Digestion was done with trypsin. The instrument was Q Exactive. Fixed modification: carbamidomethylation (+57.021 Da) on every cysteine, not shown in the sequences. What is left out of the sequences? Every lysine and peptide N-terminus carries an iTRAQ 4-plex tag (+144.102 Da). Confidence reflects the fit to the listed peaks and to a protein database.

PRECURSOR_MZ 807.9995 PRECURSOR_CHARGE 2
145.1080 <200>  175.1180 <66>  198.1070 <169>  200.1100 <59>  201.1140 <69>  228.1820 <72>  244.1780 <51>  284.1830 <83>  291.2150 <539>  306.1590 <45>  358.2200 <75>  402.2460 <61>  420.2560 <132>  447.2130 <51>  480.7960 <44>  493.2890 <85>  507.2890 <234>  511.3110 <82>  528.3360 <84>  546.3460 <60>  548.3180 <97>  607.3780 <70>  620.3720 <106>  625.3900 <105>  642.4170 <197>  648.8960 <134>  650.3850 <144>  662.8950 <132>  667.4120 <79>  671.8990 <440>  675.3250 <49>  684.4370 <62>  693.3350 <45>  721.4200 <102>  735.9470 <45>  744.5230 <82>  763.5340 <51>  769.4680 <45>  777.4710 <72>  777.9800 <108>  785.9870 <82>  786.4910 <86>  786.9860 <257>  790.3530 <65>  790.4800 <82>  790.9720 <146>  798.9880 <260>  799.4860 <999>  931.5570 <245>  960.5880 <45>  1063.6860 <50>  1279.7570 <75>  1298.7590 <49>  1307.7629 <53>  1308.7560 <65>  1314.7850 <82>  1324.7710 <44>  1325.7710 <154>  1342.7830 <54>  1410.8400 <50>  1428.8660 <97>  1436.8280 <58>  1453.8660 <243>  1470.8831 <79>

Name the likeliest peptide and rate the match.
#1 RLNRPLTLSEK	0.99

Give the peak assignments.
{"y1": 291.2150, "y2": 420.2560, "y3": 507.2890, "y4": 620.3720, "y5": 721.4200, "y7": 931.5570, "y10": 1314.7850, "b3": 528.3360, "b4": 684.4370, "b10": 1324.7710, "b10++": 662.8950, "y2-H2O": 402.2460, "y10-H2O++": 648.8960, "b3-NH3": 511.3110, "b4-NH3": 667.4120, "b8-NH3++": 546.3460, "b10-NH3": 1307.7629, "precursor-H2O++": 798.9880, "precursor-NH3++": 799.4860, "cleaved tag": 145.1080, "b10-NH3 13C": 1308.7560}

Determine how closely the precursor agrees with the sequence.
The error is +1.5 ppm relative to the theoretical m/z of 807.9983.

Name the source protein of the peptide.
Aconitate hydratase, mitochondrial (Aco2, Q99KI0), residues 58 to 68.

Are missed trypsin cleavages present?
n = 1; after R1.